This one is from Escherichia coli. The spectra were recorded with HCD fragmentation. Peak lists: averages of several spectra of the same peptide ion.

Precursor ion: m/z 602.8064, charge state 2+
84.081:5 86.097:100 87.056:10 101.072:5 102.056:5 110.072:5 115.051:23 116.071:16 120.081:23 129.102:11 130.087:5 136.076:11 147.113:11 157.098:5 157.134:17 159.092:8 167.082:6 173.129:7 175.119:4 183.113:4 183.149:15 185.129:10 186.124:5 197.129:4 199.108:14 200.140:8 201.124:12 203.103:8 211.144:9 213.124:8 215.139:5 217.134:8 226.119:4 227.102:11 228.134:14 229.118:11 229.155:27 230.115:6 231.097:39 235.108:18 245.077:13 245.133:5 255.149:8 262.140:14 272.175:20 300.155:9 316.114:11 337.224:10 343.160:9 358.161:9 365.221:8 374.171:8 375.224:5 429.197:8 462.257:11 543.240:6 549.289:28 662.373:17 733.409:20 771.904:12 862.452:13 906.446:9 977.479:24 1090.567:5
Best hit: (carb)-ALDEAISSIDK, probability 99%
Chemical formula: C50H85N13O21; Bonds covered: 10 of 10
Explained peaks: 147.113 is y1 +K, 262.140 is y2 +D, 375.224 is y3 +I, 462.257 is y4 +S, 549.289 is y5 +S, 662.373 is y6 +I, 733.409 is y7 +A, 862.452 is y8 +E, 977.479 is y9 +D, 1090.567 is y10 +L, 115.051 is b1 +(carb)-A, 228.134 is b2 +L, 343.160 is b3 +D, 543.240 is b5 +EA, 129.102 is y1-H2O, 130.087 is y1-NH3, 87.056 is a1, 200.140 is a2, 157.134 is internal AI-CO, 173.129 is internal IS-CO, 183.113 is internal IS-H2O, 185.129 is internal AI, 201.124 is internal IS, 229.118 is internal LD, 245.077 is internal DE, 316.114 is internal DEA, 358.161 is internal LDE, 429.197 is internal LDEA, 84.081 is imm. K-NH3, 86.097 is imm. L/I, 102.056 is imm. E